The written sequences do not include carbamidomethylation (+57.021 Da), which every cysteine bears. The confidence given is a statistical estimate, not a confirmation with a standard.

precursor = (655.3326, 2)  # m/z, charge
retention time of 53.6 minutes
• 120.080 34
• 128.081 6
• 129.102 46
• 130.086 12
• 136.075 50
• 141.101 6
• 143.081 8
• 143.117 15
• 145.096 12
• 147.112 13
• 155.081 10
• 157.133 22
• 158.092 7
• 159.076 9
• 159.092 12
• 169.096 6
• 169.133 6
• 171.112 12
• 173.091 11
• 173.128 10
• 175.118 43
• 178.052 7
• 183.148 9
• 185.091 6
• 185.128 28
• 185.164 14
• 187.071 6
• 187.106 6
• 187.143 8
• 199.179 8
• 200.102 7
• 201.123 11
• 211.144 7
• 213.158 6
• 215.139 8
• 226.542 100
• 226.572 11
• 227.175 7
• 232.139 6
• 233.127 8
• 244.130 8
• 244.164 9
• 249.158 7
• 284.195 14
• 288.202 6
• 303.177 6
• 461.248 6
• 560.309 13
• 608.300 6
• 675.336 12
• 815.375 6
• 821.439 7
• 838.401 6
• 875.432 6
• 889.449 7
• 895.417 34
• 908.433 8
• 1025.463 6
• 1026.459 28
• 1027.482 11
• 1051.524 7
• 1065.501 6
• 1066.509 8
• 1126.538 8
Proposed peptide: ALVMGYDVSAQR
Confidence in the match: high
Next best: nothing close
Modifications: none; Elemental formula: C56H92N16O18S; Error: +0.8 ppm; Precursor neutral mass: 1308.651 Da
Peak labels:
mz,ion
175.118,y1+ +R
303.177,y2+ +Q
461.248,y4+ +SA
560.309,y5+ +V
675.336,y6+ +D
838.401,y7+ +Y
895.417,y8+ +G
1026.459,y9+ +M
185.128,b2+ +AL
284.195,b3+ +V
158.092,y1-NH3+
157.133,a2+
136.075,Imm-Y

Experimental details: Recorded for this sample: material: tomb wall material. Digestion of the proteins employed trypsin. Source instrument: Orbitrap Exploris 480.